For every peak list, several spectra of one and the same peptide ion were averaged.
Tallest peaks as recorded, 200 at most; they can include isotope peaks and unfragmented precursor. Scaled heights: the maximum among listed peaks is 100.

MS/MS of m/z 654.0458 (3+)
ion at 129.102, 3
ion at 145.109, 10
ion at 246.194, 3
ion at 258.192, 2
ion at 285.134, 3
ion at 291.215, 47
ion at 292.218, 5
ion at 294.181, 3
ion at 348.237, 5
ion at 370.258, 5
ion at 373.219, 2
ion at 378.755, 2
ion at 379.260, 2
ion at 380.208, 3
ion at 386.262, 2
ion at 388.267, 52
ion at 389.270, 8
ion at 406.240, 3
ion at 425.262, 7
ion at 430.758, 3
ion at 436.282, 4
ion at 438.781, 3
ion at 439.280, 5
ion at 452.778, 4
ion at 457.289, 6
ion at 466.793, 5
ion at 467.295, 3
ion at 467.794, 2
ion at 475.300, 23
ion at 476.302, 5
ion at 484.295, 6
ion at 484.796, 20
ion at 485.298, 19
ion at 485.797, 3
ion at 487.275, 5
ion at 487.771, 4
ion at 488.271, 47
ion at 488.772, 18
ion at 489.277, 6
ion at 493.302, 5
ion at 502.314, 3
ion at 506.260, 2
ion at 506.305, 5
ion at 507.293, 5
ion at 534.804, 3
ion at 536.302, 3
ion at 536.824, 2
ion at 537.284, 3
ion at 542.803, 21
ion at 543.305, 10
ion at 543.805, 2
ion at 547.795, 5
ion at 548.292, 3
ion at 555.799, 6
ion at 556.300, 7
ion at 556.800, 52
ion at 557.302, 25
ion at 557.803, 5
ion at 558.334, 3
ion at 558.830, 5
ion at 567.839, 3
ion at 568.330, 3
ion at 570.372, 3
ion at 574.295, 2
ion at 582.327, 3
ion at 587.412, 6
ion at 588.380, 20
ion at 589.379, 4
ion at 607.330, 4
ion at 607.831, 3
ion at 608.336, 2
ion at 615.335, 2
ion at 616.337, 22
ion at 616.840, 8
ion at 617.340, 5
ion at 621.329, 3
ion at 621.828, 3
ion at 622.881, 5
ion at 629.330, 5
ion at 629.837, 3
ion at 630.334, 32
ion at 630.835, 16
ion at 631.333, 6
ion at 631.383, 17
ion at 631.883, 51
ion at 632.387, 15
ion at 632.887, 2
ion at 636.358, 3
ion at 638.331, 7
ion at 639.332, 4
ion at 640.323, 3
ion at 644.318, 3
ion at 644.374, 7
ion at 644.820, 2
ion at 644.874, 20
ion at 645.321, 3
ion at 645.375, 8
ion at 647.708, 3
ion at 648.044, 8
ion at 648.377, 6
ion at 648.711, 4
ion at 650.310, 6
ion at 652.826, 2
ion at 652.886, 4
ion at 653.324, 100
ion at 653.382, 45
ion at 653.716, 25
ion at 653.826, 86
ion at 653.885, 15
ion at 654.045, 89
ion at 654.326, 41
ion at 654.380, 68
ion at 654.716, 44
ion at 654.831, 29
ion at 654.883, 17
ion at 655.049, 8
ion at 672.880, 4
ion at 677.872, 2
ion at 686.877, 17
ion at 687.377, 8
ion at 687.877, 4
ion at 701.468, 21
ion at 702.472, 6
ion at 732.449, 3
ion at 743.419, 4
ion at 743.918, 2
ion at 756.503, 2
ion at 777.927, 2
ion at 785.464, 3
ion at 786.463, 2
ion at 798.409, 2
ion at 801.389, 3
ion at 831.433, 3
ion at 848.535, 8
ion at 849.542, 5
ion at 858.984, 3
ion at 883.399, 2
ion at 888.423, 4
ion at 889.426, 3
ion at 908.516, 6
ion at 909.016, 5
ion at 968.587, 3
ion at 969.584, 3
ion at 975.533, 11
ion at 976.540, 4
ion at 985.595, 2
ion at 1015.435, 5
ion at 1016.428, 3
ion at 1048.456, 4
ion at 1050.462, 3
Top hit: [iTRAQ4plex]-VSK[iTRAQ4plex]EQDHFLISPK[iTRAQ4plex]
Reliability: high, 99%
Matched intensity: 47%
Bond coverage: 10 of 12
Order not fixed by the main ion series: S2-E4
Peak annotations: 145.109 cleaved tag | 285.134 internal HF | 291.215 y1 | 292.218 y1 isotope | 370.258 y2-H2O | 388.267 y2 | 389.270 y2 isotope | 430.758 b5++ | 457.289 y3-H2O | 475.300 y3 | 476.302 y3 isotope | 484.295 y7-H2O++ | 488.271 b6++ | 488.772 b6++ isotope | 489.277 internal SK[iTRAQ4plex]E | 493.302 y7++ | 547.795 b7-H2O++ | 548.292 b7-H2O++ isotope | 556.800 b7++ | 557.302 b7++ isotope | 557.803 b7++ 2nd isotope | 570.372 y4-H2O | 588.380 y4 | 589.379 y4 isotope | 617.340 internal SK[iTRAQ4plex]EQ | 621.329 b8-H2O++ | 621.828 b8-H2O++ isotope | 630.334 b8++ | 630.835 b8++ isotope | 631.333 b8++ 2nd isotope | 648.044 prec-H2O+++ | 648.377 prec-H2O+++ isotope | 648.711 prec-H2O+++ 2nd isotope | 654.045 prec+++ | 654.380 prec+++ isotope | 654.716 prec+++ 2nd isotope | 655.049 prec+++ 3rd isotope | 677.872 b9-H2O++ | 686.877 b9++ | 687.377 b9++ isotope | 687.877 b9++ 2nd isotope | 701.468 y5 | 702.472 y5 isotope | 732.449 b4 | 743.419 b10++ | 743.918 b10++ isotope | 777.927 b11-H2O++ | 848.535 y6 | 849.542 y6 isotope | 858.984 y12++ | 975.533 b6 | 976.540 b6 isotope | 985.595 y7

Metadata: Species sampled: Plasmodium falciparum. Fragmentation was carried out by HCD.